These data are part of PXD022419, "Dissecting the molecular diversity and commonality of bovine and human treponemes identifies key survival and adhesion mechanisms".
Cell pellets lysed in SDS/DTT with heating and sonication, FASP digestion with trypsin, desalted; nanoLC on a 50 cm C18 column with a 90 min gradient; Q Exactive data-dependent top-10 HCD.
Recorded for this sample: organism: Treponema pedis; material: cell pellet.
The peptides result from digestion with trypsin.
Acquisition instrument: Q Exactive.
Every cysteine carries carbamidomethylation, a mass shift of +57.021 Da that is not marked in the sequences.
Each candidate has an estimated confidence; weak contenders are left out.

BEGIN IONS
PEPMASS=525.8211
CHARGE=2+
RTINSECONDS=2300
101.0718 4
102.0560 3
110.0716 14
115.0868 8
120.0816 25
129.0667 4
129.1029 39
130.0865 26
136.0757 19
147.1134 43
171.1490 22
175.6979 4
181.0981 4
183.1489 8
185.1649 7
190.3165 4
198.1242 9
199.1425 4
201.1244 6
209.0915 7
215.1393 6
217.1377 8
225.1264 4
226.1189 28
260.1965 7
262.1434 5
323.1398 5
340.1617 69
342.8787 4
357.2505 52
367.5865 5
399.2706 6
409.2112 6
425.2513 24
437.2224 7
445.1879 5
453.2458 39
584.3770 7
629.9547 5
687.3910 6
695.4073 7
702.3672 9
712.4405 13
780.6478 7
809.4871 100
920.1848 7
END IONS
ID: AGIPQNIPLK
Confidence: high
Modified residues: none; Theoretical neutral mass: 1049.6233 Da; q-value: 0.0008; From protein: phosphoserine phosphatase (TPE_2021, S5ZW00); Protein positions: 76-85; Observed mass: 1049.628 Da; Order not shown by the fragments: A1-G2, N6-I7
Annotation: y7 809.4871, internal-PQN 340.1617, y3 357.2505, y1 147.1134, y1-H2O 129.1029, internal-IPQN 453.2458, y1-NH3 130.0865, y6 712.4405, y6-NH3 695.4073, y2 260.1965, y5 584.3770, a2 101.0718, b2 129.0667